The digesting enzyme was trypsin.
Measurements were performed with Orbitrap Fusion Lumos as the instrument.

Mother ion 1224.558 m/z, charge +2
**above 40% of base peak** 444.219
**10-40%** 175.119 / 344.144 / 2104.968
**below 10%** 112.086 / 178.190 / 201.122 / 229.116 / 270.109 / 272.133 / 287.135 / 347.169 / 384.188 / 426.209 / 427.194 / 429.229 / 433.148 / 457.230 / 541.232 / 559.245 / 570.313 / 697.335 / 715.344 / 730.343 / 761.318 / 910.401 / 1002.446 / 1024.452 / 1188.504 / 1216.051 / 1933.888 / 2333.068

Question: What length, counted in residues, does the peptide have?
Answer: 21 residues.

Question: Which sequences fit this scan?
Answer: DIDLIC(cam)SNALEYNPDRDPGDR
Probability: 99%

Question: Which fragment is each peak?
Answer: 112.086 immonium R-NH3; 175.119 y1; 201.122 a2; 229.116 b2; 270.109 DPG internal; 272.133 y2-H2O; 344.144 b3; 347.169 y3; 426.209 y4-H2O; 427.194 y4-NH3; 433.148 C(cam)SNA internal; 444.219 y4; 457.230 b4; 541.232 y5-H2O; 559.245 y5; 570.313 b5; 697.335 y6-H2O; 715.344 y6; 730.343 b6; 910.401 y8-NH3; 1002.446 b9; 1024.452 y9-NH3; 1216.051 p-NH3++; 2104.968 y18; 2333.068 y20

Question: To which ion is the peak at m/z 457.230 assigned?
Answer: The ion at m/z 457.230 is b4, corresponding to the first 4 residues (DIDL), charge 1+.